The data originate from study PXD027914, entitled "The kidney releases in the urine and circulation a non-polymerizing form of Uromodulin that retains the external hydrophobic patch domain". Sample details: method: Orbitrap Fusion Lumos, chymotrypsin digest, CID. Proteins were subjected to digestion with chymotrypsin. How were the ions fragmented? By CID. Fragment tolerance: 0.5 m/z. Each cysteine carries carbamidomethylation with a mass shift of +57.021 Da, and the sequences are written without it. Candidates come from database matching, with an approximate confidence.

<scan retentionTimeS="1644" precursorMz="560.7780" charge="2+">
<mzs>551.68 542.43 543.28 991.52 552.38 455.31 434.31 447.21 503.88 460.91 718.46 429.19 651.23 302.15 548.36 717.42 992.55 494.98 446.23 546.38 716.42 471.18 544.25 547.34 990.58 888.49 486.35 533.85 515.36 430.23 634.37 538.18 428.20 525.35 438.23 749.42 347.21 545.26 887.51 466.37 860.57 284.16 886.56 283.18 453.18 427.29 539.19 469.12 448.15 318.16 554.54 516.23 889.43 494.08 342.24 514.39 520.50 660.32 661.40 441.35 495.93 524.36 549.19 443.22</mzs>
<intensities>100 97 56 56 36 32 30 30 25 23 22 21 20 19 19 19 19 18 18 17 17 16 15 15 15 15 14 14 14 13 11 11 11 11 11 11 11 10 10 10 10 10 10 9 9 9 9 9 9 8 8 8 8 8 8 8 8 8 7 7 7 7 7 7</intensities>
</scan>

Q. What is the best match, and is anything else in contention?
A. ENQDSISSKL - 99%

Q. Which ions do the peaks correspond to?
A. 347.21: y3+; 434.31: y4+; 469.12: b4-H2O+; 551.68: parent-H2O++; 634.37: y6+; 749.42: y7+; 991.52: y9+; 992.55: y9+ M+1

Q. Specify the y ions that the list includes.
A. y3, y4, y6, y7 and y9.